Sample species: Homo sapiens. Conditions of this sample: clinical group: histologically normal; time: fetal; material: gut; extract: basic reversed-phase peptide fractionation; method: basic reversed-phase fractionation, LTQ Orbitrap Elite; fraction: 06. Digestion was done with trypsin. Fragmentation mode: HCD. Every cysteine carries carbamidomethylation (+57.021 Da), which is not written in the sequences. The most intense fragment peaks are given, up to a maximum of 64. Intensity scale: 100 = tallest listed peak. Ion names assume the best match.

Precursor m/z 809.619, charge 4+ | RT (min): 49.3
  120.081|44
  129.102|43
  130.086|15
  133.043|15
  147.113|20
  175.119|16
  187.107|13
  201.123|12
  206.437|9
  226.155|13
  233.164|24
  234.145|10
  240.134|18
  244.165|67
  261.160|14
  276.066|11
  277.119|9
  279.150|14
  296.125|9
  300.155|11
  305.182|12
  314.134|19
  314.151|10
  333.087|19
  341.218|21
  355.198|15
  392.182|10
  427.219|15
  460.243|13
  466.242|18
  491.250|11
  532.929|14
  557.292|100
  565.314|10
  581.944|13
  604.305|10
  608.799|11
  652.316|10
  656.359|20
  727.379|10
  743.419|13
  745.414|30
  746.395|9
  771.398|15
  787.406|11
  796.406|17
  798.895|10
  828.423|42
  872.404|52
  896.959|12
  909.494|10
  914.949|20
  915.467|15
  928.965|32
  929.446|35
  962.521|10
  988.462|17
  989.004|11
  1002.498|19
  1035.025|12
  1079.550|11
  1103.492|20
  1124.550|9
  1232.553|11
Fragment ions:
- 147.11: y1 +K
- 244.17: y2 +P
- 187.11: y3²⁺ +E
- 460.24: y4 +S
- 557.29: y5 +P
- 279.15: y5²⁺
- 656.36: y6 +V
- 771.40: y7 +D
- 828.42: y8 +G
- 261.16: b2 +FL
- 798.90: b13²⁺
- 532.93: b13³⁺
- 872.40: b14²⁺ +M(ox)
- 581.94: b14³⁺
- 1002.50: b16²⁺ +IF
- 129.10: y1-H2O
- 130.09: y1-NH3
- 226.16: y2-H2O
- 355.20: y3-H2O
- 233.16: a2
- 276.07: DC internal
- 277.12: FE internal
- 296.13: PSE-H2O internal
- 314.13: PSE internal
- 333.09: DCG internal
- 120.08: F immonium
- 133.04: C(cam) immonium
ID: FLEKYKDSAQRDDM(ox)IFEDCGDVPSEPK (90%)
PTMs: oxidation on M14
Chemical formula: C139H211N35O50S2
Species: Homo sapiens
Stretches of unproven order: F1-L2, E3-D13, I15-F16, E17-C19